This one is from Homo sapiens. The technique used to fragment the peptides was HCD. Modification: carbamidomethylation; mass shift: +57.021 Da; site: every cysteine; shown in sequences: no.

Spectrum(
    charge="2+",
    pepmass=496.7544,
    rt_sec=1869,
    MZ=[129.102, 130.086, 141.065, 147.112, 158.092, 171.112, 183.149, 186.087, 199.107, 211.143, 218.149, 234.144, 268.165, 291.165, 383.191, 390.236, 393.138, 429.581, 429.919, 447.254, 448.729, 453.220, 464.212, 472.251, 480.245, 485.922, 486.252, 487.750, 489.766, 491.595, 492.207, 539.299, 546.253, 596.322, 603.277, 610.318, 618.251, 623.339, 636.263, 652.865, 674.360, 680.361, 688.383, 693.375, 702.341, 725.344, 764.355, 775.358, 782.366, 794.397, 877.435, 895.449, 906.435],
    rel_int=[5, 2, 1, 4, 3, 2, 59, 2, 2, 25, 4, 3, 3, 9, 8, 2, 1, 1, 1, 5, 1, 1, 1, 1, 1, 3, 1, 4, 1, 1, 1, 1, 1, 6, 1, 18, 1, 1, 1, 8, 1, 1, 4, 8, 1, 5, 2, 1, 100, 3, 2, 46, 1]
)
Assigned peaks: 147.112 y1 +K, 234.144 y2 +S, 291.165 y3 +G, 390.236 y4 +V, 447.254 y5 +G, 610.318 y6 +Y, 725.344 y7 +D, 782.366 y8 +G, 895.449 y9 +L, 211.143 b2 +PL, 268.165 b3 +G, 383.191 b4 +D, 546.253 b5 +Y, 603.277 b6 +G, 702.341 b7 +V, 129.102 y1-H2O, 130.086 y1-NH3, 764.355 y8-H2O, 877.435 y9-H2O, 183.149 a2, 487.750 p-H2O^2+, 171.112 internal-LG, 393.138 internal-GDYG
Assignment: PLGDYGVGSK
Confidence in the match: high
Modifications: none; Monoisotopic mass: 991.4975 Da; Precursor error: -3.2 ppm; Bonds covered: 9 of 9; From protein: C-Jun-amino-terminal kinase-interacting protein 3 (MAPK8IP3, Q9UPT6); Residues: 294-303; Neutral mass: 991.494 Da; Order not fixed by the main ion series: none